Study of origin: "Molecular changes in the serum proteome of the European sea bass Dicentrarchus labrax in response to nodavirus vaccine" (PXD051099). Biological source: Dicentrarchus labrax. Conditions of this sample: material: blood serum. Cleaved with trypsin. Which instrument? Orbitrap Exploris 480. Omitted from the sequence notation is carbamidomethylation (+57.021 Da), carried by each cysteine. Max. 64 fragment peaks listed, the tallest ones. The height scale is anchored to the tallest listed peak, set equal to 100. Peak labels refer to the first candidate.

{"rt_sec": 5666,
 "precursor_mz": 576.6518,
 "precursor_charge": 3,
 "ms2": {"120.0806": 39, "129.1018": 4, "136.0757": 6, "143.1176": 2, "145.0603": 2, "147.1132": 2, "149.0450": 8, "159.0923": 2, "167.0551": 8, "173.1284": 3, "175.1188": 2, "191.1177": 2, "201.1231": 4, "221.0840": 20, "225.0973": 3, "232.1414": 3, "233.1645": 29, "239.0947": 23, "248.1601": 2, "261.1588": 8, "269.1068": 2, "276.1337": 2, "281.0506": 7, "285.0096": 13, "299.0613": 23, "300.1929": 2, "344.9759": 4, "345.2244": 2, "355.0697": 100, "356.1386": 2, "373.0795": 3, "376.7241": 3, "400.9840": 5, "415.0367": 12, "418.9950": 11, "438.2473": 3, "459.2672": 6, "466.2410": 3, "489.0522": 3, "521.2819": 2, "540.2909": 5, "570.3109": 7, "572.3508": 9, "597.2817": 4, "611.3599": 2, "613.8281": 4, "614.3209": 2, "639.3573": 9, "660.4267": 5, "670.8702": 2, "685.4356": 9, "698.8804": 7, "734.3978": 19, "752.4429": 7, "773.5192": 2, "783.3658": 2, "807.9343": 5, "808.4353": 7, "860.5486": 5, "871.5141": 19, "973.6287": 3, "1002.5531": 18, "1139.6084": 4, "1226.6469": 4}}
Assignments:
- y1 +R, 175.1188
- y2 +G, 232.1414
- y3 +L, 345.2244
- y4 +N, 459.2672
- y5 +L, 572.3508
- y6 +L, 685.4356
- y7 +W, 871.5141
- y8 +M, 1002.5531
- y9 +H, 1139.6084
- y9(2+), 570.3109
- y10 +S, 1226.6469
- y10(2+), 613.8281
- y12(2+) +GL, 698.8804
- y13(2+) +A, 734.3978
- y14(2+) +F, 807.9343
- b2 +LF, 261.1588
- a2, 233.1645
- int FAG, 276.1337
- int SHM, 356.1386
- F immonium, 120.0806
- W immonium, 159.0923
- y14(2+) isotope, 808.4353
Interpretation: LFAGLSHMWLLNLGR
Confidence: high, 99%
Could also be: none
Modified residues: none; Chemical formula: C81H126N22O18S; Calculated monoisotopic mass: 1726.9341 Da; Precursor error: -0.3 ppm; Intensity explained: 38%; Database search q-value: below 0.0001; Protein match: Insulin-like growth factor binding protein, acid labile subunit (A0A8C4ISS9); Protein's organism: Dicentrarchus labrax; Precursor neutral mass: 1726.934 Da; Stretches of unproven order: G4-L5